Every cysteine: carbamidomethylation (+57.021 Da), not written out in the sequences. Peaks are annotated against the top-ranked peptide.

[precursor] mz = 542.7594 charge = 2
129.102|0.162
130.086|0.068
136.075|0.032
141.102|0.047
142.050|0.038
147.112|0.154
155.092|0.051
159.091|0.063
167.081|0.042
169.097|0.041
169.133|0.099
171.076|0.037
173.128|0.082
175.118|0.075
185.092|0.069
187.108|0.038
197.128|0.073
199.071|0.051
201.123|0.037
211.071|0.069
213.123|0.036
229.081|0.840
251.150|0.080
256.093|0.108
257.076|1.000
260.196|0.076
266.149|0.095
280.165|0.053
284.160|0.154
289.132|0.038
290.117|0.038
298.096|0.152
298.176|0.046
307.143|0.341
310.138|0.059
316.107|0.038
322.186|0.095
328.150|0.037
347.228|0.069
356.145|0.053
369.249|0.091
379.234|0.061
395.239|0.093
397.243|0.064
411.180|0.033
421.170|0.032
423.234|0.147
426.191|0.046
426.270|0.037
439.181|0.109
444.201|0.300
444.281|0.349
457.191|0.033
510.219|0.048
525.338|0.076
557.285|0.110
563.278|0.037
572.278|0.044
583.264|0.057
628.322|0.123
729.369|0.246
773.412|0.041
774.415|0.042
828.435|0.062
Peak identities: y1 = 147.11, y2 = 307.14, y3 = 444.20, y4 = 557.29, y5 = 628.32, y6 = 729.37, y7 = 828.44, b1 = 142.05, b2 = 257.08, b3 = 356.15, b4 = 457.19, y1-H2O = 129.10, y1-NH3 = 130.09, y2-H2O = 289.13, y2-NH3 = 290.12, y3-H2O = 426.19, b4-H2O = 439.18, b5-H2O = 510.22, a2 = 229.08, a3 = 328.15, int VT-CO = 173.13, int VT = 201.12, int LH = 251.15, int HC = 298.10, int ALH = 322.19, int LHC = 411.18, int TALH = 423.23
Plausible peptides:
1. (+26.02)-DDVTALHCK, 90%
Theoretical neutral mass: 1083.5019 Da
Precursor error: +2.2 ppm
Matched intensity: 64%
Cleavages seen: 8 of 8
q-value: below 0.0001
Taxon: Homo sapiens
Measured neutral mass: 1083.504 Da
Residues the ladder does not order: none

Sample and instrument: Origin (species): Homo sapiens. Sample details: strain: OCI-AML5; material: cells. The digest was prepared with trypsin. The spectra come from Q Exactive HF, and fragmentation was by HCD.